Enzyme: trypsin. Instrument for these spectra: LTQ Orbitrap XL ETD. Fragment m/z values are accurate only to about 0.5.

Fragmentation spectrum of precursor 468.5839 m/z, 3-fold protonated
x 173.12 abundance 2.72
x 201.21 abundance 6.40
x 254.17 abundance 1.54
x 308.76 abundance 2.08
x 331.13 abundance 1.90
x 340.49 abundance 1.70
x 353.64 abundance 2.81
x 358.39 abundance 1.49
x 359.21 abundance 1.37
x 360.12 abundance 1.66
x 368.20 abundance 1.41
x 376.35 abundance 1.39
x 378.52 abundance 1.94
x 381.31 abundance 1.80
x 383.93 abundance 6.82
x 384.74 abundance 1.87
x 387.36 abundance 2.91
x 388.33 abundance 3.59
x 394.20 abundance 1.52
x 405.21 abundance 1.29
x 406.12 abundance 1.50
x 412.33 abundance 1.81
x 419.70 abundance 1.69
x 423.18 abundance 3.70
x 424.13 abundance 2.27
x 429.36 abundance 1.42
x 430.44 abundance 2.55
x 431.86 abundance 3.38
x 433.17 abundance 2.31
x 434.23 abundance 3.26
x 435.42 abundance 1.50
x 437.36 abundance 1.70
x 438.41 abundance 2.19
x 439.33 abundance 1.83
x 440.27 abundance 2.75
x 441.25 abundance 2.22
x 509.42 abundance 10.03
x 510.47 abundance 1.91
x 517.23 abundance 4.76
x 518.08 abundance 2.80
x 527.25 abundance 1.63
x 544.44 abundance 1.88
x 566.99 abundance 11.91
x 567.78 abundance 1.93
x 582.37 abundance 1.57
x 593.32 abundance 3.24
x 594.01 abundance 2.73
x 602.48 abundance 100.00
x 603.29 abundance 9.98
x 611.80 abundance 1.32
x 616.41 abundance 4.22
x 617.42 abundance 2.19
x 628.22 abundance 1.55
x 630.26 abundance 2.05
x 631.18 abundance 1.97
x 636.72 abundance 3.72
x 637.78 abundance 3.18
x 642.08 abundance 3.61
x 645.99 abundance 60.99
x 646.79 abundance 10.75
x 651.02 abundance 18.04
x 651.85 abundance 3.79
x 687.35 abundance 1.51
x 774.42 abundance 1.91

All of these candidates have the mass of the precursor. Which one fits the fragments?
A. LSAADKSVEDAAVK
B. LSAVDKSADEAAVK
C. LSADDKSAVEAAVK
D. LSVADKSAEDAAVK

Chosen: C (LSADDKSAVEAAVK).

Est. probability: 99%
Fragment matches: 388.33 (y4), 616.41 (y6), 308.76 (y6++), 509.42 (y10++), 566.99 (y11++), 602.48 (y12++), 645.99 (y13++), 201.21 (b2), 387.36 (b4), 173.12 (a2), 617.42 (y6 isotope)